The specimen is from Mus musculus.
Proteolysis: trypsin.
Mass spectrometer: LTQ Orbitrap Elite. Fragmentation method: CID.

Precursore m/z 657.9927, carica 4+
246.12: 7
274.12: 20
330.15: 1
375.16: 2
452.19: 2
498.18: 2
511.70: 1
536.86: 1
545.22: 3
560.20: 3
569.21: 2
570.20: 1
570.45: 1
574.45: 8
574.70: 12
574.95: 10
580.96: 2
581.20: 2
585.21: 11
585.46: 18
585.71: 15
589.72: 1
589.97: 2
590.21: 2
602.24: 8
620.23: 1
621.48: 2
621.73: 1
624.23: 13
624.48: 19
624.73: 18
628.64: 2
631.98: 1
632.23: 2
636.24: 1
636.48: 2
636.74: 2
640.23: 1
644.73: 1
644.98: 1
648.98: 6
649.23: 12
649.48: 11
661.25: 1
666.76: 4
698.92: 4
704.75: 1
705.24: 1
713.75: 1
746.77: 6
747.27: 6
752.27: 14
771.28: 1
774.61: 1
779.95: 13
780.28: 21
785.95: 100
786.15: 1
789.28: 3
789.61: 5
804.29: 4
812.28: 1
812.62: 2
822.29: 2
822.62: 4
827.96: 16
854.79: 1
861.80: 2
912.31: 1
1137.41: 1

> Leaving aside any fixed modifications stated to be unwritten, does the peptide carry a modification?
Yes, as follows: carbamidomethylation on C4, carbamidomethylation on C10 and carbamidomethylation on C19.

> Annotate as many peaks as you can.
a2 246.12
b2 274.12
y5^2 330.15
b3 375.16
y7^2 452.19
y12^3 498.18
b8^2 511.70
y9^2 545.22
b9-H2O^2 560.20
b9^2 569.21
y19^4 589.72
y19^4 iso1 589.97
y19^4 iso2 590.21
y10^2 602.24
y11^2 666.76
y17^3 698.92
b11-H2O^2 704.75
b11-H2O^2 iso1 705.24
b11^2 713.75
y12^2 746.77
y12^2 iso1 747.27
y18^3 752.27
y19^3 785.95
y13^2 804.29
b14-H2O^2 854.79
y14^2 861.80
b15-H2O^2 912.31
b9 1137.41

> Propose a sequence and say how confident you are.
SWTC[Carbamidomethyl]DKEDDC[Carbamidomethyl]ENGEDETHC[Carbamidomethyl]NK
Chance of being right: 0.99